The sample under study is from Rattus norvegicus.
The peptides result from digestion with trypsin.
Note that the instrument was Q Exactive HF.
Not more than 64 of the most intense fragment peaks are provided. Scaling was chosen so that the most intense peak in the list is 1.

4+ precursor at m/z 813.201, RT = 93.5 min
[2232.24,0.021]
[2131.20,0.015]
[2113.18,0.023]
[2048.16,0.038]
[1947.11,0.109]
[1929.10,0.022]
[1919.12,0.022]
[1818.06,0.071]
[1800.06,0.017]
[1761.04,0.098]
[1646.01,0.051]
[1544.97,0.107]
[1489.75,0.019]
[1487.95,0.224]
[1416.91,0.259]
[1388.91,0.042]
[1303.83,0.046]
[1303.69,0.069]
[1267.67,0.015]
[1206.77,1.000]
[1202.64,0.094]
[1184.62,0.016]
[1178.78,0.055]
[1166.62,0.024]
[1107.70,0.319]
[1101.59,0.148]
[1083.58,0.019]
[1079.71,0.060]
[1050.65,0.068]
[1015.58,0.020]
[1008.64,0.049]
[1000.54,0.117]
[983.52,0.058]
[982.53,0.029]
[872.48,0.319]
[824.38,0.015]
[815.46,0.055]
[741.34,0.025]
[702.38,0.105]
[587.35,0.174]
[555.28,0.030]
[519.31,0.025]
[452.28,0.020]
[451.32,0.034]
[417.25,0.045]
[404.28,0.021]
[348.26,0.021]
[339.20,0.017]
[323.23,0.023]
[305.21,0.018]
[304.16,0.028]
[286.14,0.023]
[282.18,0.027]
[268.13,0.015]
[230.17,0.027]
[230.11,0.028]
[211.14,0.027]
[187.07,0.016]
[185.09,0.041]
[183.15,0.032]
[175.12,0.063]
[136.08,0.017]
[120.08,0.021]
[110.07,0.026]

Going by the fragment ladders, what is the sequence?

Precursor m/z 813.201, charge 4+, neutral mass 3248.775 Da.

y series, C-terminal residue first, counted from water plus a proton (19.018):
y1 175.12: +156.10 = R
y2 304.16: +129.04 = E
y3 417.25: +113.09 = L/I
y5 587.35: +170.10 = a gap that could be A + V, or G + L/I
y6 702.38: +115.03 = D
y7 815.46: +113.08 = L/I
y8 872.48: +57.02 = G
y9 1000.54: +128.06 = Q
y10 1101.59: +101.05 = T
y11 1202.64: +101.05 = T
y12 1303.69: +101.05 = T
y ion 1489.75: +186.06 = a gap that could be W, or A + D, or E + G
Delta mass, final y ion to intact peptide (MH+): 1760.03 = a gap of unknown composition

The b series is read from the N-terminus and starts from a proton (1.007):
b1 404.28: +403.27 = V with the terminal +304.21
b2 519.31: +115.03 = D
b4 1008.64: +489.33 = a gap that could be G + K(+304.21)
b5 1107.70: +99.06 = V
b6 1206.77: +99.07 = V
b7 1303.83: +97.06 = P
b8 1416.91: +113.08 = L/I
b9 1487.95: +71.04 = A
b10 1544.97: +57.02 = G
b11 1646.01: +101.04 = T
b12 1761.04: +115.03 = D
b13 1818.06: +57.02 = G
b14 1947.11: +129.05 = E
b15 2048.16: +101.05 = T

These steps get as far as [TMTpro]-VD[489.33 Da]VVPLAGTDGETTTQGLD[170.10 Da]LER, leaving the gaps open. Read L as L or I.

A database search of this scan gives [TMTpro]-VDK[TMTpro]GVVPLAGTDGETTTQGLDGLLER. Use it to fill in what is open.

- K[TMTpro]G: calculated 489.324, observed 489.33
- GL: calculated 170.106, observed 170.10
Its calculated mass is 3248.775 Da, and the precursor gives 3248.775.

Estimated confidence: high, 99%
What each peak is:
| m/z | ion |
|---|---|
| 175.12 | y1 |
| 183.15 | PL-CO internal |
| 187.07 | GE internal |
| 211.14 | PL internal |
| 230.11 | TQ internal |
| 282.18 | PLA internal |
| 304.16 | y2 |
| 305.21 | cleaved tag |
| 339.20 | PLAG internal |
| 404.28 | b1 |
| 417.25 | y3 |
| 519.31 | b2 |
| 555.28 | PLAGTD internal |
| 587.35 | y5 |
| 702.38 | y6 |
| 815.46 | y7 |
| 872.48 | y8 |
| 982.53 | y9-H2O |
| 983.52 | y9-NH3 |
| 1000.54 | y9 |
| 1008.64 | b4 |
| 1015.58 | b15-H2O++ |
| 1079.71 | a5 |
| 1083.58 | y10-H2O |
| 1101.59 | y10 |
| 1107.70 | b5 |
| 1178.78 | a6 |
| 1184.62 | y11-H2O |
| 1202.64 | y11 |
| 1206.77 | b6 |
| 1303.69 | y12 |
| 1303.83 | b7 |
| 1388.91 | a8 |
| 1416.91 | b8 |
| 1487.95 | b9 |
| 1489.75 | y14 |
| 1544.97 | b10 |
| 1646.01 | b11 |
| 1761.04 | b12 |
| 1800.06 | b13-H2O |
| 1818.06 | b13 |
| 1919.12 | a14 |
| 1929.10 | b14-H2O |
| 1947.11 | b14 |
| 2048.16 | b15 |
| 2131.20 | b16-H2O |
| 2232.24 | b17-H2O |